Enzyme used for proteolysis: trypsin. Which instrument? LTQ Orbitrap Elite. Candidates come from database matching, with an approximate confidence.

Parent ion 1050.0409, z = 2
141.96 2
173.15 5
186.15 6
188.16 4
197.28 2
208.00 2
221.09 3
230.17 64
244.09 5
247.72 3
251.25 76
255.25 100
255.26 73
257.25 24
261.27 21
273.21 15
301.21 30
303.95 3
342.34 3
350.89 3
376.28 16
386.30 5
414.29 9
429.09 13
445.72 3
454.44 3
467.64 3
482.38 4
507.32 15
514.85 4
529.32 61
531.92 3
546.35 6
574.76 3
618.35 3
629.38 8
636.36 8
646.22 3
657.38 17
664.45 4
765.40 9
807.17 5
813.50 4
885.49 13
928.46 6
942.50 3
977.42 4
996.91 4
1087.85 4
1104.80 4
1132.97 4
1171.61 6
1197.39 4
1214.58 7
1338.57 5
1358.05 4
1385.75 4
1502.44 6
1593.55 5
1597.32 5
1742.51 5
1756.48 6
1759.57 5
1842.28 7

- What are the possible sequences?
  (tmt)-ALDQLDGTQYEEMK(tmt) (confidence 0.99)

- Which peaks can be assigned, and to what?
  376.28 (y1), 507.32 (y2), 636.36 (y3), 765.40 (y4), 928.46 (y5), 1214.58 (y8), 301.21 (b1), 414.29 (b2), 529.32 (b3), 657.38 (b4), 885.49 (b6), 942.50 (b7), 1171.61 (b9), 618.35 (y3-H2O), 273.21 (a1), 386.30 (a2), 629.38 (a4), 230.17 (cleaved tag)